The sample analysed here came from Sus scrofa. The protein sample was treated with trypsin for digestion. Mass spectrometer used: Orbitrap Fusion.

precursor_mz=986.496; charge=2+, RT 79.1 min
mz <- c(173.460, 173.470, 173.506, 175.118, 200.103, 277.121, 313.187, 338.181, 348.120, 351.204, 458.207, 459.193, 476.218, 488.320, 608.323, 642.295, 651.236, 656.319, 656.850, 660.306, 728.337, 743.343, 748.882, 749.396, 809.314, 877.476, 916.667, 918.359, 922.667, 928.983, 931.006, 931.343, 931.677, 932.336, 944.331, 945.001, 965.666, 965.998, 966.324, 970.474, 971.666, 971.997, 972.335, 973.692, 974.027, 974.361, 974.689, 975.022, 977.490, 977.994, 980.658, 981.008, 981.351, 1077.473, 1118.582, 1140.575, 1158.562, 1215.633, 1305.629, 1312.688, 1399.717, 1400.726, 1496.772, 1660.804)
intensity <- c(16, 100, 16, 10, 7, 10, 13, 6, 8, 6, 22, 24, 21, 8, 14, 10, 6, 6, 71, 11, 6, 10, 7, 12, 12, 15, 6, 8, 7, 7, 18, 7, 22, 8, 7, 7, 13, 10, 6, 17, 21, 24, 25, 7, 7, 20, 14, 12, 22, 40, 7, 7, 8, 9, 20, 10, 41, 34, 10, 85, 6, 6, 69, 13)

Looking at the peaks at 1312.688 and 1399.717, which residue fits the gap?
The two peaks differ by 87.029; this matches serine (S), residue mass 87.032.

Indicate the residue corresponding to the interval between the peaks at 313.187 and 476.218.
The peaks are 163.031 apart, matching methionine (M) with dioxidation with residue mass 163.030.

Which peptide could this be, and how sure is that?
QALM[+31.9898]PSPPPGSPYELSLR
Confidence: fairly high

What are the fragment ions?
m/z 175.12: y1
m/z 200.10: b2
m/z 277.12: int LM[+31.9898]
m/z 313.19: b3
m/z 348.12: int M[+31.9898]PS
m/z 458.21: b4-18
m/z 459.19: b4-17
m/z 476.22: b4
m/z 488.32: y4
m/z 608.32: y11^2
m/z 642.30: b6-18
m/z 656.85: y12^2
m/z 660.31: b6
m/z 748.88: y14^2
m/z 877.48: y7
m/z 977.49: prec-18^2
m/z 977.99: prec-17^2
m/z 1118.58: y10
m/z 1215.63: y11
m/z 1312.69: y12
m/z 1399.72: y13
m/z 1400.73: y13 13C
m/z 1496.77: y14

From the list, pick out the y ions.
y1, y4, y7, y10, y11, y12, y13 and y14.

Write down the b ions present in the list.
b2, b3, b4 and b6.

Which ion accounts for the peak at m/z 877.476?
The peak at m/z 877.476 is the ion y7, which here means the last 7 residues (PYELSLR), charge 1+.

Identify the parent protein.
Tenascin XB (TNXB, K7GRK7), residues 1007 to 1024 (shared; other genes: 11).